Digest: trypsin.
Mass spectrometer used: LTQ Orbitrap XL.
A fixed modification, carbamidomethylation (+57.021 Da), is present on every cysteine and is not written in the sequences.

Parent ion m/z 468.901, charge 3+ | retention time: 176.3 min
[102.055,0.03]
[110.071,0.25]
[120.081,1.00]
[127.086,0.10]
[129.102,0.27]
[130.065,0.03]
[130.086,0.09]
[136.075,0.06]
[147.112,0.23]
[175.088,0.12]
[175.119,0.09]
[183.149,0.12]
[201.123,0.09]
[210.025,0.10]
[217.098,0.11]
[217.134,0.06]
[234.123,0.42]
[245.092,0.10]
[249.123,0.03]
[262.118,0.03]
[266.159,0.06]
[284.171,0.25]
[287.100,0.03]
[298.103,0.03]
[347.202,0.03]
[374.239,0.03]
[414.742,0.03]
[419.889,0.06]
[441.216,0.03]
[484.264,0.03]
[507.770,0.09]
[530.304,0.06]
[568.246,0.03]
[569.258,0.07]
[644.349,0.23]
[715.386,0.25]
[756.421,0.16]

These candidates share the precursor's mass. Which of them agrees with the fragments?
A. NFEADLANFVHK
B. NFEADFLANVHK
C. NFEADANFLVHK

A: NFEADLANFVHK.

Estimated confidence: 99%
Interpreted peaks:
147.112  y1
284.171  y2
530.304  y4
644.349  y5
715.386  y6
414.742  y7^2
507.770  y9^2
262.118  b2
129.102  y1-H2O
130.086  y1-NH3
266.159  y2-H2O
245.092  b2-NH3
234.123  a2
102.055  imm E
110.071  imm H
120.081  imm F